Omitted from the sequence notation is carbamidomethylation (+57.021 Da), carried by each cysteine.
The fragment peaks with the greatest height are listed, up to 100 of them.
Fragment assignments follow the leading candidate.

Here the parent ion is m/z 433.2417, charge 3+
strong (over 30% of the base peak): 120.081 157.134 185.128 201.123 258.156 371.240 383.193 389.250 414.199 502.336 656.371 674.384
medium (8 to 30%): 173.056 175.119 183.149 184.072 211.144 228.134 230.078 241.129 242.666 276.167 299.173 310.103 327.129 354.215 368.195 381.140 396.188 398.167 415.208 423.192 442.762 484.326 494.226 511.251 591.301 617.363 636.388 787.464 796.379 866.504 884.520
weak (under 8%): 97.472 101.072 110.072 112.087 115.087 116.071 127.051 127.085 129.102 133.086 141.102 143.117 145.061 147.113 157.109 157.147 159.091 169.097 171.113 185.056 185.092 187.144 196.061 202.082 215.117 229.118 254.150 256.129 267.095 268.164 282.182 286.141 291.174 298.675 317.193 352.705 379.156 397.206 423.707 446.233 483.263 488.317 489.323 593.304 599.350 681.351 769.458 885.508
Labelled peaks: Imm-R-NH3 (112.087), internal-LG-CO (143.117), internal-GD-CO (145.061), y1-H2O (157.109), a2 (157.134), internal-LG (171.113), internal-GD (173.056), y1 (175.119), internal-PL-CO (183.149), b2 (185.128), internal-DL-CO (201.123), internal-ND-CO (202.082), internal-PL (211.144), internal-IN (228.134), internal-DL (229.118), internal-ND (230.078), y4-H2O^2+ (242.666), y2-H2O (258.156), internal-PLG (268.164), y2 (276.167), internal-LGD (286.141), b3 (299.173), internal-NDP (327.129), y3-H2O (371.240), internal-DPLG (383.193), y3 (389.250), b4-H2O (396.188), b4 (414.199), y8^2+ (442.762), y4-H2O (484.326), b5-NH3 (494.226), y4 (502.336), b5 (511.251), y5-H2O (599.350), y5 (617.363), y6-H2O (656.371), y6 (674.384), b7 (681.351), y7-H2O (769.458), y7 (787.464), b8 (796.379), y8-H2O (866.504), y8 (884.520)
Proposed sequence: AINDPLGDLLTR
Confidence in the match: near certain, 99%
Elemental formula: C56H96N16O19
Theoretical neutral mass: 1296.7038 Da
Observed mass: 1296.703 Da
Order not shown by the fragments: A1-I2

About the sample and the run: The material is from Methylocystis hydrogenophila. Recorded for this sample: strain: SC2; material: cells. The protein sample was treated with trypsin for digestion. The mass spectrometer used for acquisition was Q Exactive.